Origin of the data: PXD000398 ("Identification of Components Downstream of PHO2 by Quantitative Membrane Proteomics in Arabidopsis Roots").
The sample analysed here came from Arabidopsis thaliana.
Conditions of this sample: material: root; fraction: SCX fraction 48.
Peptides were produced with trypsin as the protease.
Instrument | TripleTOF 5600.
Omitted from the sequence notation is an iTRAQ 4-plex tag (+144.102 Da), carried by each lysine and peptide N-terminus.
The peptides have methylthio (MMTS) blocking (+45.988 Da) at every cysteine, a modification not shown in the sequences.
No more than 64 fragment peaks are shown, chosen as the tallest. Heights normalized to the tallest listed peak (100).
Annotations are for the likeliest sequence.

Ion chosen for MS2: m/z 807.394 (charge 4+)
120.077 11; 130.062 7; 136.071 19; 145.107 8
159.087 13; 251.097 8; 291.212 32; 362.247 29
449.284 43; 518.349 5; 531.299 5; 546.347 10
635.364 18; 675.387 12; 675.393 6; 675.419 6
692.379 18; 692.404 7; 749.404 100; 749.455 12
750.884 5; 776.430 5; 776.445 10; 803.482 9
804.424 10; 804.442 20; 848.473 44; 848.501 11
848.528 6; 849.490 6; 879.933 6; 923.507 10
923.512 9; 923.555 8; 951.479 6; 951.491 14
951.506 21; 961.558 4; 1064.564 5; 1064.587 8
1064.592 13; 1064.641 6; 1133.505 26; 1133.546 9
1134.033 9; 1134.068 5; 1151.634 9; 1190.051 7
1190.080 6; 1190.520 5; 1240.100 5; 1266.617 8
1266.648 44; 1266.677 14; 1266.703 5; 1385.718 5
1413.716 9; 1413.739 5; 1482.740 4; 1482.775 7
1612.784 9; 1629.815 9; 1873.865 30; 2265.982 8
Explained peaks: 291.21 -> y1 +K; 362.25 -> y2 +A; 449.28 -> y3 +S; 635.36 -> y4 +W; 692.38 -> y5 +G; 749.40 -> y6 +G; 848.47 -> y7 +V; 961.56 -> y8 +I; 546.35 -> b2 +EK; 675.39 -> b3 +E; 804.44 -> b4 +E; 951.51 -> b5 +F; 1064.59 -> b6 +I; 1151.63 -> b7 +S; 1266.65 -> b8 +D; 1413.72 -> b9 +F; 750.88 -> b10++ +S; 1629.82 -> b11 +E; 879.93 -> b12++ +E; 1873.87 -> b13 +D; 2265.98 -> b16 +YND; 1133.51 -> b16++; 1190.05 -> b17++ +I; 1482.74 -> b10-H2O; 1612.78 -> b11-NH3; 518.35 -> a2; 776.45 -> a4; 923.51 -> a5; 1385.72 -> a9
Peptide: EKEEFISDFSEEDYNDIVGGWSAK, probability 0.99
Modifications: only the fixed ones
Chemical formula: C136[13C]9H212N31[15N]3O49